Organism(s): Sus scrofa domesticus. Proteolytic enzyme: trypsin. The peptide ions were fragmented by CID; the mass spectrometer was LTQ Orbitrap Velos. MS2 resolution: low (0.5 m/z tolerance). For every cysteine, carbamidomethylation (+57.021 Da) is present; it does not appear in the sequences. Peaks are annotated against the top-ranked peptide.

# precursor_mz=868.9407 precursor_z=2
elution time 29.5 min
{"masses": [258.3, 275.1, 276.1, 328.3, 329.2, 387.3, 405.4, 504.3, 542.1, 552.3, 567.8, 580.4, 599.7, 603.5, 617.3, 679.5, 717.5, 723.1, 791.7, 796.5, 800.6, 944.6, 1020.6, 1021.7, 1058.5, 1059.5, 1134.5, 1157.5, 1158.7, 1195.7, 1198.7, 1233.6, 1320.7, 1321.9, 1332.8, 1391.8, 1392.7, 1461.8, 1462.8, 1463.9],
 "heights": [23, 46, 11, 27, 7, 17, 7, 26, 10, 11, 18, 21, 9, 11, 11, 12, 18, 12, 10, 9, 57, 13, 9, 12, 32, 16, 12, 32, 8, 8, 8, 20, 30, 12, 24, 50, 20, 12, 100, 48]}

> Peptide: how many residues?
15 residues in total.

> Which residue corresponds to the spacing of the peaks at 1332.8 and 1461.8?
The interval measures 129.0 and matches glutamate (E), residue mass 129.0.

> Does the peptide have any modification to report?
The answer is no.

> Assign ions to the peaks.
276.1 y2, 405.4 y3, 504.3 y4, 603.5 y5, 717.5 y6, 944.6 y8, 1058.5 y9, 1157.5 y10, 1320.7 y11, 1391.8 y12, 1462.8 y13, 800.6 y14²⁺, 275.1 b2, 580.4 b5, 679.5 b6, 1020.6 b9, 1134.5 b10, 567.8 b10²⁺, 1233.6 b11, 617.3 b11²⁺, 1332.8 b12, 1461.8 b13, 258.3 y2-H2O, 387.3 y3-H2O, 791.7 y14-H2O²⁺, 328.3 b3-H2O, 552.3 a5, 723.1 y13-H2O²⁺ or b13-NH3²⁺, 1059.5 y9 iso1, 1158.7 y10 iso1, 1321.9 y11 iso1, 1392.7 y12 iso1, 1463.9 y13 iso1

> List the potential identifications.
HHAAYVNNLNVVEEK [firm, 99%]

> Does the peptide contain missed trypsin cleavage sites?
No.

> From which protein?
Superoxide dismutase [Mn], mitochondrial (SOD2, P28768), residues 14 to 28 (shared; other genes: 11).